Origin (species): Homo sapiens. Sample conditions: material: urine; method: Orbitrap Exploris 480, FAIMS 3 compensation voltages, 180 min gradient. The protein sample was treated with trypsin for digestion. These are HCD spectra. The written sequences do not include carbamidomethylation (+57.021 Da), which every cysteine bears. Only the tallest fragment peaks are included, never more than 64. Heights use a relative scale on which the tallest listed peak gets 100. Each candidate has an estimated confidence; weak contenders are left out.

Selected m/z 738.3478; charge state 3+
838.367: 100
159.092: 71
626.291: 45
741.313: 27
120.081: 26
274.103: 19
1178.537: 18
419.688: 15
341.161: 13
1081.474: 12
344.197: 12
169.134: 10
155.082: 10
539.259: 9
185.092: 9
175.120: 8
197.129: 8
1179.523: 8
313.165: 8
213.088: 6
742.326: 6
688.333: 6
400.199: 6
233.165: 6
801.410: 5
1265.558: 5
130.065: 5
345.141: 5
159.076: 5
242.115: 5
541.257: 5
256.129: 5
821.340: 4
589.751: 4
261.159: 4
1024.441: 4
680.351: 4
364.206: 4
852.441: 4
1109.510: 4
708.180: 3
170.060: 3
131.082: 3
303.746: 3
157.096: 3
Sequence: TGDAPVFLFSPGWPDSYSNR
Certainty: secure, 99%
Modifications: none
Chemical formula: C102H141N25O31
Error: -0.4 ppm
Explained intensity: 88%
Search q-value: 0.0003
Protein: Cubilin (CUBN, O60494)
Organism: Homo sapiens
Peak labels: imm. F = 120.08, a2 = 131.08, PG internal = 155.08, SP-28 internal = 157.10, b2 = 159.08, imm. W = 159.09, PV-28 internal = 169.13, y1 = 175.12, SP internal = 185.09, PV internal = 197.13, PD internal = 213.09, FL-28 internal = 233.17, SPG internal = 242.12, FL internal = 261.16, b3 = 274.10, PGW internal = 341.16, PVF internal = 344.20, b4 = 345.14, y7(2+) = 419.69, y4 = 539.26, b6 = 541.26, y5 = 626.29, b7 = 688.33, y6 = 741.31, b8 = 801.41, y7-17 = 821.34, y7 = 838.37, y8 = 1024.44, y9 = 1081.47, y10 = 1178.54, y11 = 1265.56